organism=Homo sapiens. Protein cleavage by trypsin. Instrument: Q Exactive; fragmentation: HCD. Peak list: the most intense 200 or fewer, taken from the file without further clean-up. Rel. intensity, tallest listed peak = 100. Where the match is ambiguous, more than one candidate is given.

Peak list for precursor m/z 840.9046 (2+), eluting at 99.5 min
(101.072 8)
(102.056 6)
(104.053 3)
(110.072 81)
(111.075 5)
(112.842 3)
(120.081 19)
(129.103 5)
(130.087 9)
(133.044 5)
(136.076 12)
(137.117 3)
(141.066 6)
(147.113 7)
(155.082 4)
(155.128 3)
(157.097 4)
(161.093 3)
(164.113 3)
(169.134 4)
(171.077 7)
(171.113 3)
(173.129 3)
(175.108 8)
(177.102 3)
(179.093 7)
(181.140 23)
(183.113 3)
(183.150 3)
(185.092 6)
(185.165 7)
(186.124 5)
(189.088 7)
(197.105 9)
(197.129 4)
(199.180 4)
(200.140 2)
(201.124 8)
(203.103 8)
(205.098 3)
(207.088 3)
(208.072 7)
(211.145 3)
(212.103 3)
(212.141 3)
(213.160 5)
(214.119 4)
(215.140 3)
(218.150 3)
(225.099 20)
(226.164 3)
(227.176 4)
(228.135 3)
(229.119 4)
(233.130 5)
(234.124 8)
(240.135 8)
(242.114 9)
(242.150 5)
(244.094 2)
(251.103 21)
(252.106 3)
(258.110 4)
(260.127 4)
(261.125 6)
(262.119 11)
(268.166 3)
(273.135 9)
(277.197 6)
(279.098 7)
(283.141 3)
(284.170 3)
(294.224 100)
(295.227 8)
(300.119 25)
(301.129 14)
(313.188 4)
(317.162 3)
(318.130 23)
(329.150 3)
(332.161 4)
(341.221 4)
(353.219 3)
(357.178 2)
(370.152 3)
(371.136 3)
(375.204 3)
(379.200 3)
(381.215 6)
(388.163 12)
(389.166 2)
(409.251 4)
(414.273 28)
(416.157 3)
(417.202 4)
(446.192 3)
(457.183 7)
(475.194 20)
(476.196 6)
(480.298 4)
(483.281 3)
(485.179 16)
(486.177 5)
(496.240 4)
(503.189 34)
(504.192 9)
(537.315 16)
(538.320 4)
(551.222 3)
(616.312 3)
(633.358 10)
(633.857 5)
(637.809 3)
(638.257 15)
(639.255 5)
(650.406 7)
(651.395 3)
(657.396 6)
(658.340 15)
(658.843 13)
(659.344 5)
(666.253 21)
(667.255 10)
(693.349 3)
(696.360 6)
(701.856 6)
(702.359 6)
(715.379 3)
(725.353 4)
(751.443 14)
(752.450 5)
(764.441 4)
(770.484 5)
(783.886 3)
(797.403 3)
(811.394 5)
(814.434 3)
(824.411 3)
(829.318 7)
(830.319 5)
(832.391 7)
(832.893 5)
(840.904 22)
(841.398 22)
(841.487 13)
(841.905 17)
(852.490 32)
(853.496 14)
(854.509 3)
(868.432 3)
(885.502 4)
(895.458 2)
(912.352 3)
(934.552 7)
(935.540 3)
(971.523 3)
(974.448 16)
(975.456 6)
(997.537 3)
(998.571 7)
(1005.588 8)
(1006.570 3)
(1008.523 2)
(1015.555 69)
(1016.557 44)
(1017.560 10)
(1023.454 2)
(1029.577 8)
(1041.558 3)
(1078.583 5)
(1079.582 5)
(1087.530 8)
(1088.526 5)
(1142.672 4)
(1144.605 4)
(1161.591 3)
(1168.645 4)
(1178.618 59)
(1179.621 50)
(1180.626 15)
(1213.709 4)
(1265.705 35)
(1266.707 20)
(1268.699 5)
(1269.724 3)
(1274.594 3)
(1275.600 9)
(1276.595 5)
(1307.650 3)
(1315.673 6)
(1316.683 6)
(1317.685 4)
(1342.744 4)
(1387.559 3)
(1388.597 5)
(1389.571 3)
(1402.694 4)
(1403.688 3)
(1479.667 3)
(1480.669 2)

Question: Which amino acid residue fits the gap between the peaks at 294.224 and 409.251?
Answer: A residue mass of 115.027, that of aspartate (D), matches the observed gap of 115.027.

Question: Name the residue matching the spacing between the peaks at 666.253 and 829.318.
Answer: Subtraction gives 163.065, which matches the residue mass of tyrosine (Y) (163.063).

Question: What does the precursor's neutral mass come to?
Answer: The neutral mass is 1679.795 Da, from (m/z − 1.00728) × 2.

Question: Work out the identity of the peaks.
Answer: imm. Q = 101.072, imm. H = 110.072, imm. H iso1 = 111.075, imm. Y = 136.076, y1-NH3 = 164.113, int. TT-CO = 175.108, y1 = 181.140, int. TT-H2O = 185.092, int. SH-CO = 197.105, int. TI-H2O = 197.129, int. DL-CO = 201.124, int. TT = 203.103, int. SH-H2O = 207.088, int. TI = 215.140, int. SH = 225.099, int. DL = 229.119, int. IQ = 242.150, int. QD = 244.094, a2 = 251.103, a2 iso1 = 252.106, int. HY-CO = 273.135, y2-NH3 = 277.197, b2 = 279.098, y2 = 294.224, y2 iso1 = 295.227, int. HY = 301.129, int. IQD = 357.178, int. YSH-H2O = 370.152, int. YSH = 388.163, int. YSH iso1 = 389.166, y3 = 409.251, a4 = 475.194, a4 iso1 = 476.196, b4-H2O = 485.179, b4 = 503.189, b4 iso1 = 504.192, y4 = 537.315, y4 iso1 = 538.320, int. YSHY = 551.222, a5 = 638.257, a5 iso1 = 639.255, y10++ = 658.340, y10++ iso1 = 658.843, y10++ iso2 = 659.344, b5 = 666.253, b5 iso1 = 667.255, y11-NH3++ = 693.349, y11++ = 701.856, y11++ iso1 = 702.359, y6 = 751.443, y6 iso1 = 752.450, b6 = 829.318, b6 iso1 = 830.319, parent-NH3++ = 832.391, parent-NH3++ iso1 = 832.893, parent++ = 840.904, parent++ iso1 = 841.398, parent++ iso2 = 841.905, y7 = 852.490, y7 iso1 = 853.496, b7-H2O = 912.352, y8-H2O = 997.537, y8 = 1015.555, y8 iso1 = 1016.557, y8 iso2 = 1017.560, y9-NH3 = 1161.591, y9 = 1178.618, y9 iso1 = 1179.621, y9 iso2 = 1180.626, y10 = 1315.673, y10 iso1 = 1316.683, y10 iso2 = 1317.685

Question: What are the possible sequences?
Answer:
1. DYSHYYTTIQDLR(+6), probability 0.99

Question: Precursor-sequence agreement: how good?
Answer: The computed m/z is 840.9016; the error is therefore +3.5 ppm.

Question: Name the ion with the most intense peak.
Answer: The signal at m/z 294.224 is annotated y2: the last 2 residues (LR), charge 1+.

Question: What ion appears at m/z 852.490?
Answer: The identity of the m/z 852.490 peak is y7: the last 7 residues (TTIQDLR), charge 1+.

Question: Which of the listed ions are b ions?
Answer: b2, b4, b5 and b6.